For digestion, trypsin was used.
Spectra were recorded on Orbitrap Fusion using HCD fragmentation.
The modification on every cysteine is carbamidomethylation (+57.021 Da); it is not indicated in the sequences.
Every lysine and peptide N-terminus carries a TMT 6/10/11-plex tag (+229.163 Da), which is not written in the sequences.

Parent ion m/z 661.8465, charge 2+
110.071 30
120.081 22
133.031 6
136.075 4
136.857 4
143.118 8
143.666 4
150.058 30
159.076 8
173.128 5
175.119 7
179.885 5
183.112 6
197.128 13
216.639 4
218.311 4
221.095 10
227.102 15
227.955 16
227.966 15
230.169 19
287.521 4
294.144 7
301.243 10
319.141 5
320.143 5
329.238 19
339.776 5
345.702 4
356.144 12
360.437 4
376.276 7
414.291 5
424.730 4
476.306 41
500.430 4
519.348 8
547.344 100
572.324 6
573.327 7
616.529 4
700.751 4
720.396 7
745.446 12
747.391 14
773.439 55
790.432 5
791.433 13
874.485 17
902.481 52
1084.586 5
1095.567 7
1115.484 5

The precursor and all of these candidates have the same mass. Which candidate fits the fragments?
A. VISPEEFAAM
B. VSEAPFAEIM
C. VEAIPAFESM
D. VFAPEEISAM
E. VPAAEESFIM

VFAPEEISAM, candidate D.

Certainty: secure, 99%
Matched peaks:
| m/z | ion |
|---|---|
| 120.081 | immonium F |
| 150.058 | y1 |
| 159.076 | int SA |
| 221.095 | y2 |
| 227.102 | int PE |
| 230.169 | whole tag |
| 301.243 | a1 |
| 329.238 | b1 |
| 356.144 | int PEE |
| 476.306 | b2 |
| 519.348 | a3 |
| 547.344 | b3 |
| 745.446 | a5 |
| 773.439 | b5 |
| 874.485 | a6 |
| 902.481 | b6 |
| 1084.586 | b8-18 |